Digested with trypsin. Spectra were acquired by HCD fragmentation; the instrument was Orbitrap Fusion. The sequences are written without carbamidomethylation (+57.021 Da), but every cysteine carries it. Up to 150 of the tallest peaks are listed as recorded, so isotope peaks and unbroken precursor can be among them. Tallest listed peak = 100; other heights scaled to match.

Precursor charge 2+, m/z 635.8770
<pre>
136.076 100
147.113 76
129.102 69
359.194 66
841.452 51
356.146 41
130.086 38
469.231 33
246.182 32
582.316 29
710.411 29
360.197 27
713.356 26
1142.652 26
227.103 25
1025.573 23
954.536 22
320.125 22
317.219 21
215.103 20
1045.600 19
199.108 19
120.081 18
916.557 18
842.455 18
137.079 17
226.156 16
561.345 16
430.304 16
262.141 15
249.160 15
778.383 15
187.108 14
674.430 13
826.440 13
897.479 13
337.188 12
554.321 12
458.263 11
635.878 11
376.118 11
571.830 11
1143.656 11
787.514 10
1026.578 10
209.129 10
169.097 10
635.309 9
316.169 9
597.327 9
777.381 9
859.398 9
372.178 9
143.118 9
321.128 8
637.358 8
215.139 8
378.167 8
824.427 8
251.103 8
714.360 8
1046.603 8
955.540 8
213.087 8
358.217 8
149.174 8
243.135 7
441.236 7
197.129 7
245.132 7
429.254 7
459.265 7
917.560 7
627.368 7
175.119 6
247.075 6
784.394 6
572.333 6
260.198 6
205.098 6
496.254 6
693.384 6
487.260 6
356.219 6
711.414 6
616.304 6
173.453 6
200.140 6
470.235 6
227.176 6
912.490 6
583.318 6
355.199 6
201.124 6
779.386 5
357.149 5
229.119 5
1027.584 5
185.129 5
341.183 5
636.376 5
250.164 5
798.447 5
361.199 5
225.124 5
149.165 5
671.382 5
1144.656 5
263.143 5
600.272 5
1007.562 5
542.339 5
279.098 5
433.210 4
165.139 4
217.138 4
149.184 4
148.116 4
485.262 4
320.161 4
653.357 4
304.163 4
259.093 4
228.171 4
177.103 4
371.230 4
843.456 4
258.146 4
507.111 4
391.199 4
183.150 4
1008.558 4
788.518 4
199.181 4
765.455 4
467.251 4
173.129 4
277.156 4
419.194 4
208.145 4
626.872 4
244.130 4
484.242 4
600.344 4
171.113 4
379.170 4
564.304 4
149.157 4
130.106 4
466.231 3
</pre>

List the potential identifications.
KPEELLMLAVK, 99%

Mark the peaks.
129.102: y1-H2O | 130.086: y1-NH3 | 130.106: y1-H2O iso1 | 147.113: y1 | 148.116: y1 iso1 | 208.145: b2-H2O | 209.129: b2-NH3 | 226.156: b2 | 228.171: y2-H2O | 246.182: y2 | 316.169: int(MLA) | 317.219: y3 | 337.188: b3-H2O | 355.199: b3 | 356.146: int(PEE) | 356.219: int(ELL) | 357.149: int(PEE) iso1 | 358.217: int(LLM) | 372.178: int(EEL) | 429.254: int(LMLA) | 430.304: y4 | 466.231: b4-H2O | 469.231: int(PEEL) | 470.235: int(PEEL) iso1 | 484.242: b4 | 485.262: int(EELL) | 487.260: int(ELLM) | 561.345: y5 | 571.830: y10 2+ | 572.333: y10 2+ iso1 | 582.316: int(PEELL) | 583.318: int(PEELL) iso1 | 597.327: b5 | 626.872: prec-H2O 2+ | 627.368: prec-NH3 2+ | 635.878: prec 2+ | 636.376: prec 2+ iso1 | 674.430: y6 | 693.384: b6-NH3 | 710.411: b6 | 711.414: b6 iso1 | 713.356: int(PEELLM) | 714.360: int(PEELLM) iso1 | 787.514: y7 | 788.518: y7 iso1 | 824.427: b7-NH3 | 841.452: b7 | 842.455: b7 iso1 | 843.456: b7 iso2 | 916.557: y8 | 917.560: y8 iso1 | 954.536: b8 | 955.540: b8 iso1 | 1007.562: b9-H2O | 1008.558: b9-H2O iso1 | 1025.573: b9 | 1026.578: b9 iso1 | 1027.584: b9 iso2 | 1045.600: y9 | 1046.603: y9 iso1 | 1142.652: y10 | 1143.656: y10 iso1 | 1144.656: y10 iso2
Likely co-fragmented peptide: VDYIGFDVPDK, 2+, precursor 634.32. Ions: 215.103: b2 | 262.141: y2 | 359.194: y3 | 378.167: b3 | 458.263: y4 | 777.381: y7